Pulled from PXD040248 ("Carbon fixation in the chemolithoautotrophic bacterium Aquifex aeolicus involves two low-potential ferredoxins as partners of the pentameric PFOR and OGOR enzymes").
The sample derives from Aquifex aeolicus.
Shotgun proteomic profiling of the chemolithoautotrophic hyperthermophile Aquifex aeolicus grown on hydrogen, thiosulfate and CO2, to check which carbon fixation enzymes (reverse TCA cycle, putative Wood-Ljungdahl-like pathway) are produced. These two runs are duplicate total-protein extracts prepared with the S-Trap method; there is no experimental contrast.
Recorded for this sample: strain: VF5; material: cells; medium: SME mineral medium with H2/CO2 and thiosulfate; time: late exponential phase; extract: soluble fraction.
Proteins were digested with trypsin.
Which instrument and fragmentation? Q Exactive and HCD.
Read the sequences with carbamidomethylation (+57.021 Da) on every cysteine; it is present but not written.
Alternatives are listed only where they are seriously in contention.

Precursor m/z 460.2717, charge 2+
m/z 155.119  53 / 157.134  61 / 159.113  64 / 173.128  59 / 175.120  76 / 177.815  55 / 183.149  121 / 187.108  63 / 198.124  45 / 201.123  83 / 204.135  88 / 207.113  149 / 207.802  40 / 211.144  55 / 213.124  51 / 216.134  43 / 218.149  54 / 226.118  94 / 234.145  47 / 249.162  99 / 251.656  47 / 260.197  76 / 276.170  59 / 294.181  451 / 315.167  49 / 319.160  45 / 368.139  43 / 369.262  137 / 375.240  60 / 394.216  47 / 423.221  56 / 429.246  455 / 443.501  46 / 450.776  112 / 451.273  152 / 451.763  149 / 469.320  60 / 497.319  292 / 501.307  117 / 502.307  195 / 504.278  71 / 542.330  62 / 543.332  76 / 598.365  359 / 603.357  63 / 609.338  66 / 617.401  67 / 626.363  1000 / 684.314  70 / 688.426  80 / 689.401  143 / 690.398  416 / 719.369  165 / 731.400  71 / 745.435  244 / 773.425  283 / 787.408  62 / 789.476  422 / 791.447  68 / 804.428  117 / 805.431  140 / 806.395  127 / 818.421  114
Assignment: RVIQEFK
Confidence: 70%
Labelled peaks:
ion	m/z
b5	626.36
y2	294.18
a5	598.37
b4	497.32
b6	773.43
y6-H2O	745.44
precursor-H2O^2+	451.27
precursor-NH3^2+	451.76
b3	369.26
b4^2+	249.16
b5-NH3	609.34
y2-H2O	276.17
y3	423.22
Another precursor seems to contribute: KVFLPQGK, charge 2, m/z 458.78; its peaks: y2 204.14, b3 375.24, y4 429.25, y5 542.33, y6 689.40